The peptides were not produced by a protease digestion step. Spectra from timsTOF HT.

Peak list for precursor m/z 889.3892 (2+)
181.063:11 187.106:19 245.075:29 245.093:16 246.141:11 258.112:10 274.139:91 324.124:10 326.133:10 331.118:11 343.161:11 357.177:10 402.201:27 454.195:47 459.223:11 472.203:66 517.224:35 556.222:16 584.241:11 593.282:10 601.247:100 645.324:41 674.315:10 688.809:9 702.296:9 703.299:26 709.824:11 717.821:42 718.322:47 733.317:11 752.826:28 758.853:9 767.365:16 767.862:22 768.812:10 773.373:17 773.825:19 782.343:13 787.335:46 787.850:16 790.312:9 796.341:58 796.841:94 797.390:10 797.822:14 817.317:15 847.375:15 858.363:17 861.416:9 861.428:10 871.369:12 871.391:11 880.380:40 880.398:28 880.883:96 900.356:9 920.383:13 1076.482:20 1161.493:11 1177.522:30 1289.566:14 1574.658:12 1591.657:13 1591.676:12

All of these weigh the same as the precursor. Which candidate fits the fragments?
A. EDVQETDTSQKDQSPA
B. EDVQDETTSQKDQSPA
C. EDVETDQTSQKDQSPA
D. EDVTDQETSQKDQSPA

Answer: A

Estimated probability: 99%
Annotated peaks: 187.106 is y2 | 274.139 is y3 | 402.201 is y4 | 517.224 is y5 | 645.324 is y6 | 773.373 is y7 | 1076.482 is y10 | 1177.522 is y11 | 717.821 is y13^2 | 767.365 is y14^2 | 245.075 is b2 | 472.203 is b4 | 601.247 is b5 | 702.296 is b6 | 817.317 is b7 | 752.826 is b13^2 | 1591.676 is b14 | 796.341 is b14^2 | 1289.566 is y12-NH3 | 758.853 is y14-NH3^2 | 326.133 is b3-H2O | 454.195 is b4-H2O | 900.356 is b8-H2O | 1574.658 is b14-NH3 | 787.335 is b14-H2O^2 | 880.380 is parent-H2O^2 | 880.883 is parent-NH3^2 | 343.161 is internal DVQ | 357.177 is internal VQE | 459.223 is internal SQKD | 718.322 is y13^2 iso1 | 767.862 is y14^2 iso1 | 796.841 is b14^2 iso1